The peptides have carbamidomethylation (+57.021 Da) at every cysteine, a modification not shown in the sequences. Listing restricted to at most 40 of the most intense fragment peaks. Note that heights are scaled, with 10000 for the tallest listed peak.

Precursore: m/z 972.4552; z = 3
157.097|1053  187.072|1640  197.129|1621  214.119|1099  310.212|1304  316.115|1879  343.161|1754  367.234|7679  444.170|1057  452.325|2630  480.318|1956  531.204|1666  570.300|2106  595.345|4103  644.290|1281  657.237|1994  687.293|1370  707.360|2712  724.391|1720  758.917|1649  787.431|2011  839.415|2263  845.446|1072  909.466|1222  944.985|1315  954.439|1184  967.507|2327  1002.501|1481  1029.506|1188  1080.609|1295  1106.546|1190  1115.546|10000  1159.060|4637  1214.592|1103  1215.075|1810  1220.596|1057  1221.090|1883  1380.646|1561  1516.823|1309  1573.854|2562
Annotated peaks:
1115.546	y21++
1159.060	y22++
707.360	y7+
1573.854	y15+
967.507	y9+
570.300	y6+
787.431	y15++
657.237	internal-PEDAED
316.115	internal-GEE
758.917	y14++
187.072	internal-GE
1380.646	y26++
1002.501	y19++
944.985	y18++
1516.823	y14+
909.466	y17++
1106.546	y21-H2O++
444.170	internal-GEEQ
Possible identities:
1. (ac)-IGEEQSPEDAEDGPPELLFIHGGHTAK (confidence 0.90)
Chemical formula: C127H191N33O46 | Precursor error: -6.3 ppm | Bonds covered: 11 of 26 | Protein match: Histone-binding protein RBBP4 (RBBP4, Q09028) | Position in protein: 350-376

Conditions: The sample comes from Homo sapiens. Recorded for this sample: strain: NB4; material: cells; medium: RPMI-1640; method: label-free nanoLC-MS/MS, Q Exactive, Top10 HCD. The protease used was trypsin. Fragmentation was carried out by HCD.